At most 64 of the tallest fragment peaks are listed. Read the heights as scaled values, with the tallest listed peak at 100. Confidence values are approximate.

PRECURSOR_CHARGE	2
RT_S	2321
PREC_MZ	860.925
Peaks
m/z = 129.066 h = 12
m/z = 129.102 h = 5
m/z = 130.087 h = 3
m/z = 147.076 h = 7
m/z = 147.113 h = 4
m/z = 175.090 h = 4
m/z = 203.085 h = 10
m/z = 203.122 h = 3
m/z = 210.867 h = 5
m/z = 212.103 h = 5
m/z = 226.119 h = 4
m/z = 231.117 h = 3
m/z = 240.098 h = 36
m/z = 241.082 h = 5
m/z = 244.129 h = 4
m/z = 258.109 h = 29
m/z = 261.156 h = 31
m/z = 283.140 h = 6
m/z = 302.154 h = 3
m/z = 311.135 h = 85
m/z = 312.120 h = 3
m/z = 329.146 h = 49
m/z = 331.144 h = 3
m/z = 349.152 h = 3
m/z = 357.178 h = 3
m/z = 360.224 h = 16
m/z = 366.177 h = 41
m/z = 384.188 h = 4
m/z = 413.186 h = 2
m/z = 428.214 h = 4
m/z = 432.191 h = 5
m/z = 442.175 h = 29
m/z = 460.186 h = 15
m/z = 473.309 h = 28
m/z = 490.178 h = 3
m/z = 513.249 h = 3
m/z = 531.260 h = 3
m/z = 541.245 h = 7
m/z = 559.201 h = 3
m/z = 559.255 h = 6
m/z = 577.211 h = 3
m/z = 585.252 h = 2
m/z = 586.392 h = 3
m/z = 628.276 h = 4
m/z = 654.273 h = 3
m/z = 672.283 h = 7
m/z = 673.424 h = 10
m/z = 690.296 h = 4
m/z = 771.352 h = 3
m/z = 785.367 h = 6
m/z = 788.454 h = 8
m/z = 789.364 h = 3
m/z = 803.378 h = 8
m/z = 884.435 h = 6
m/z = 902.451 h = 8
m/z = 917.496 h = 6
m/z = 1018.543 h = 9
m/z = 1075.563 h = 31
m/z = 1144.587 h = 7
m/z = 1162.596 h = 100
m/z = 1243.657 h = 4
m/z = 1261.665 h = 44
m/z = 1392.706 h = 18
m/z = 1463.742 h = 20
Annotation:
- 129.102: y1-H2O
- 130.087: y1-NH3
- 147.113: y1
- 175.090: internal-AM-CO
- 203.085: internal-AM
- 203.122: internal-MV-CO
- 231.117: internal-MV
- 240.098: b2-H2O
- 241.082: b2-NH3
- 244.129: y2-NH3
- 258.109: b2
- 261.156: y2
- 302.154: internal-AMV
- 311.135: b3-H2O
- 312.120: b3-NH3
- 329.146: b3
- 331.144: internal-QAM
- 360.224: y3
- 432.191: a4
- 442.175: b4-H2O
- 460.186: b4
- 473.309: y4
- 531.260: a5
- 541.245: b5-H2O
- 559.255: b5
- 586.392: y5
- 628.276: b6-H2O
- 673.424: y6
- 788.454: y7
- 917.496: y8
- 1018.543: y9
- 1075.563: y10
- 1144.587: y11-H2O
- 1162.596: y11
- 1243.657: y12-H2O
- 1261.665: y12
- 1392.706: y13
- 1463.742: y14
Proposed peptide: EQAMVSGTEDSILVNK
P(correct): 99%
Modifications: none
Molecular formula: C71H121N19O28S
Explained intensity: 80%
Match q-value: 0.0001
Protein match: Iron-sulfur cluster assembly SufBD family protein slr0076 (slr0076, Q55792)
Observed mass: 1719.835 Da
Residues whose order the peaks leave open: E1-Q2

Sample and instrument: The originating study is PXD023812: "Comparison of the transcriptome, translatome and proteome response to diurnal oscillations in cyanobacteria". Species of origin: Synechocystis sp. PCC 6803 substr. GT-I. Sample details: strain: PCC 6803 substrain GT-I; material: cells; medium: BG-11; setting: turbidostat photobioreactor, artificial day-night light regime, 7% CO2. Proteins were subjected to digestion with trypsin. Fragmentation: HCD; instrument: Q Exactive HF.